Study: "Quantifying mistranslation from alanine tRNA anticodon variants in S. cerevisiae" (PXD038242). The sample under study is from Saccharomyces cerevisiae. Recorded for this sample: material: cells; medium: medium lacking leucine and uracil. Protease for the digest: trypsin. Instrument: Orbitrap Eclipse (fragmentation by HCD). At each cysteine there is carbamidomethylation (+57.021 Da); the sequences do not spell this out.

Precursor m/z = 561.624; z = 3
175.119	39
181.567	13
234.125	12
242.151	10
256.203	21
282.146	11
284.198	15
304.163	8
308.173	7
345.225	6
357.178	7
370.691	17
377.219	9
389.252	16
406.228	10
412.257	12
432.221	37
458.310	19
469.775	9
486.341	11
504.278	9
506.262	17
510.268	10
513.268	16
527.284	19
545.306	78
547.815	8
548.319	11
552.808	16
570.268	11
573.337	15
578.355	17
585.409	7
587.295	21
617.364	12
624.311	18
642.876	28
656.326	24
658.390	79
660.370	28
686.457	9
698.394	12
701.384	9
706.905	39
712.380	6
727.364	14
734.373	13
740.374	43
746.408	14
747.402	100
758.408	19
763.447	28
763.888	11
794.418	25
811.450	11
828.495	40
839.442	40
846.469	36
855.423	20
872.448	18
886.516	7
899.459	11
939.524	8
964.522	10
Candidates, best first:
1. NFTDIQK(ac)GLNTAYR: 90%
PTMs: acetylation on K7
Calculated monoisotopic mass: 1681.8424 Da
Share of listed intensity explained: 11%
Bonds covered: 5 of 13
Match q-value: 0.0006
Organism: Saccharomyces cerevisiae
Measured neutral mass: 1681.850 Da
Peak annotations: 175.119: y1, 510.268: y4, 624.311: y5, 794.418: y7, 964.522: y8, 587.295: b10^2+, 234.125: a2